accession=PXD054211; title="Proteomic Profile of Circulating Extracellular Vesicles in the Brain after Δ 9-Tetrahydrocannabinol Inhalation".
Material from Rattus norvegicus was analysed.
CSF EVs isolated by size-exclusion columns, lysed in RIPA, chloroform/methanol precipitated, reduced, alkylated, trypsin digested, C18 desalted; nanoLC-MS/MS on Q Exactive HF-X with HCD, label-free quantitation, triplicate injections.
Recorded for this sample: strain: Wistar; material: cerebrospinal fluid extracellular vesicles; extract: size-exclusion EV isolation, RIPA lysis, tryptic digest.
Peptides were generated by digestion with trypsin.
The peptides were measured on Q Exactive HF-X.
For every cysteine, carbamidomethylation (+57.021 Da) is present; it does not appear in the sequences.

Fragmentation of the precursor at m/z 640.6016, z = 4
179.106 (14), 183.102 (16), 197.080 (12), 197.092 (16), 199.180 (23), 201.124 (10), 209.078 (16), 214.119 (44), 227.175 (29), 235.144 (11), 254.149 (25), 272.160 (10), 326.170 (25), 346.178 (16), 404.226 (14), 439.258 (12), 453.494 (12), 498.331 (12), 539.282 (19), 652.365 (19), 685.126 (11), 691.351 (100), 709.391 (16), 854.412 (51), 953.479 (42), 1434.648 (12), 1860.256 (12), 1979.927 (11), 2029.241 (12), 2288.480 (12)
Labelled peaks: 404.23 [y3], 691.35 [y5], 346.18 [y5++], 854.41 [y6], 953.48 [y7], 214.12 [b2], 539.28 [b5], 652.37 [b6], 709.39 [b7], 197.09 [b2-NH3], 199.18 [int LL-CO], 201.12 [int SL], 227.18 [int LL], 254.15 [int SLA-H2O], 272.16 [int SLA], 326.17 [int PVE], 439.26 [int PVEI]
ID: VNPVEIGAESLASLLIVYPW(kyn)TQR
ID confidence: 0.40
Next best: none